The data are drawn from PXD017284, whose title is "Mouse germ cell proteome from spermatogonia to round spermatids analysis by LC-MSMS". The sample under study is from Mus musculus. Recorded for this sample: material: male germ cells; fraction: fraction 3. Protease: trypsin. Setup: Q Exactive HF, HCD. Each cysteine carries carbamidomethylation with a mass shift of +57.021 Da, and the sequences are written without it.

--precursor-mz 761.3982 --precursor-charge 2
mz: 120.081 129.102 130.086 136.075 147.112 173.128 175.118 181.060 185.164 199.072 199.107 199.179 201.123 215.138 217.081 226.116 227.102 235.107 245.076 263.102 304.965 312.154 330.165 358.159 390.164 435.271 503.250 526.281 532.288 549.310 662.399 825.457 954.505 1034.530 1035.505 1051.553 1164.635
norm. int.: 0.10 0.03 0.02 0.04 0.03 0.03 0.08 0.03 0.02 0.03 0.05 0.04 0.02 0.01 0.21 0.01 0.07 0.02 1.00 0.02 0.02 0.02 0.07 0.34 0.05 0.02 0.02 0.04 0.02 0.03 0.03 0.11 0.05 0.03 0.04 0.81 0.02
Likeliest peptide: DELIPEYLNFIR, probability 0.99
Modifications: none | Molecular formula: C71H108N16O21 | Precursor mass error: -3.7 ppm | Matched intensity: 89% | Bond coverage: 9 of 11 | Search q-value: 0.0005 | Precursor neutral mass: 1520.782 Da | Termini: one end was not made by the enzyme | Residues the ladder does not order: D1-E2, F10-I11
Matched peaks:
* 120.081 = imm(F)
* 136.075 = imm(Y)
* 175.118 = y1
* 199.107 = internal PE-CO
* 217.081 = a2
* 227.102 = internal PE
* 245.076 = b2
* 330.165 = a3
* 358.159 = b3
* 390.164 = internal PEY
* 435.271 = y3
* 503.250 = internal IPEY
* 526.281 = y8(2+)
* 532.288 = y4-NH3
* 549.310 = y4
* 662.399 = y5
* 825.457 = y6
* 954.505 = y7
* 1034.530 = y8-NH3
* 1051.553 = y8
* 1164.635 = y9